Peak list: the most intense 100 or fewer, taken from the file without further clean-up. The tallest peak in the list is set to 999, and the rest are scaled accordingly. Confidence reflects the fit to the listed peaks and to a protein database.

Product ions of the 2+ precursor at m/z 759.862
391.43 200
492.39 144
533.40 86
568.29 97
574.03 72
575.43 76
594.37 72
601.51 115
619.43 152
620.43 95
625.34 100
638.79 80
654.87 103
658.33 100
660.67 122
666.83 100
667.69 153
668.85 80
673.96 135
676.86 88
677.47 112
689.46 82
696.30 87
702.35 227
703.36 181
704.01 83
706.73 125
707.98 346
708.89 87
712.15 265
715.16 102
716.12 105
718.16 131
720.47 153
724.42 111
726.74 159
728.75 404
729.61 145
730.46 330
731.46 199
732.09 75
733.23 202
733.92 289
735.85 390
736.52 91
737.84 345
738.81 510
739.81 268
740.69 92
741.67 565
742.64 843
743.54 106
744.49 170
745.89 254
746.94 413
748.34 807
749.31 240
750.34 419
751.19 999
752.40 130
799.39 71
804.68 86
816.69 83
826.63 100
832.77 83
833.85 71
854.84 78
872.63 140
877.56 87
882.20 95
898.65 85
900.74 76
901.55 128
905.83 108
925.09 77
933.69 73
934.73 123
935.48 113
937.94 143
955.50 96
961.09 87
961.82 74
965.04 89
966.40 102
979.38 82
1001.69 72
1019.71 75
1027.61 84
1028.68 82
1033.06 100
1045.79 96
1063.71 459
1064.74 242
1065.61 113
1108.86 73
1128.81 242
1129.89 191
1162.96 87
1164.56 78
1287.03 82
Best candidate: GEVAVYSSSFTPM(ox)K
Conf.: 98%
Other possibilities: nothing close
Modified residues: oxidation on M13
Formula: C67H103N15O23S
Calculated monoisotopic mass: 1517.7072 Da
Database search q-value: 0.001
Neutral mass: 1517.709 Da
Order not shown by the fragments: G1-V5, S7-F10, P12-K14
Ion assignments: 391.43 -> y3; 492.39 -> y4; 601.51 -> b6-H2O; 619.43 -> b6; 751.19 -> prec-H2O++; 900.74 -> y8; 1027.61 -> b10; 1063.71 -> y9; 1064.74 -> y9 isotope; 1128.81 -> b11; 1129.89 -> b11 isotope

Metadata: Taxonomy: Selaginella moellendorffii. Sample conditions: run type: fraction series; material: green tissue; extract: native protein extract, size exclusion chromatography; fraction: SEC fraction 12. The digesting enzyme was trypsin. The instrument in this experiment was Orbitrap Fusion Lumos. Fragments were measured at unit resolution, so match them within 0.5 m/z.